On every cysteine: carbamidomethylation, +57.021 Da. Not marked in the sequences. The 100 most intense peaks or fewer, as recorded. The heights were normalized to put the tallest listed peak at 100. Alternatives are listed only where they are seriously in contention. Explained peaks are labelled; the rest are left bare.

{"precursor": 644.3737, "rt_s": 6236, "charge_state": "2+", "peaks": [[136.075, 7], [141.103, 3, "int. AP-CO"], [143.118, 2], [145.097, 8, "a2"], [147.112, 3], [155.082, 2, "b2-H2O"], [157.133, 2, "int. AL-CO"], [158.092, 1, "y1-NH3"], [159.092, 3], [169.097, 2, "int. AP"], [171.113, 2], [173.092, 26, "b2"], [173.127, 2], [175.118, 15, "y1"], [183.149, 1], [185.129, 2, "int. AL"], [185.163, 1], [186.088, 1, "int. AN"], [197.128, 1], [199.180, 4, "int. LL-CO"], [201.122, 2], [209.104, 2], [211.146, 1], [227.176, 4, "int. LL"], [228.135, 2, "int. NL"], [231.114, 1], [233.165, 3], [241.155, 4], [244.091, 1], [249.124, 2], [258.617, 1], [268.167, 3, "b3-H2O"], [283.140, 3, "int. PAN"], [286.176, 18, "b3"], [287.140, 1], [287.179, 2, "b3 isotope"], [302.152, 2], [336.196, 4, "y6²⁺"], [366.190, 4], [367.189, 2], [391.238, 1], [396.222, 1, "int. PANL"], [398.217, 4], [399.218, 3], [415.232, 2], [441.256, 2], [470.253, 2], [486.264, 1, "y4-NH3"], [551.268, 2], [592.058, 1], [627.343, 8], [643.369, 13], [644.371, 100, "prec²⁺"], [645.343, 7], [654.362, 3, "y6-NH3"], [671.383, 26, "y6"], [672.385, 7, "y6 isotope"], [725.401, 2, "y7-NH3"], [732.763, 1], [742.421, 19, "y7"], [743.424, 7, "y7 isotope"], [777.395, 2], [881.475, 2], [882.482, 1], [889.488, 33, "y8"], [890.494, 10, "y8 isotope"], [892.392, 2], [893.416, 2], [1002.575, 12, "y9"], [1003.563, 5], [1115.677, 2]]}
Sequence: TALLFAPANLTR
How sure: 99%
Next best: -
Elemental formula: C59H98N16O16
Monoisotopic mass: 1286.7347 Da
Precursor mass error: -1.4 ppm
Explained intensity: 74%
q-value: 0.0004
From protein: Transcriptional regulator, GntR family (Rmet_3629, Q1LH75)
Residues: 177-188
Organism: Cupriavidus metallidurans
Neutral mass: 1286.733 Da
Residues the ladder does not order: T1-A2, P7-T11

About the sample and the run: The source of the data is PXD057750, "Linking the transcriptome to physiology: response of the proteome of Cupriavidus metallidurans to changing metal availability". This one is from Cupriavidus metallidurans CH34. Experimental condition: medium: Tris-buffered mineral salt medium with sodium gluconate. enzyme=trypsin. MS instrument: Orbitrap Exploris 480 | fragmentation: HCD.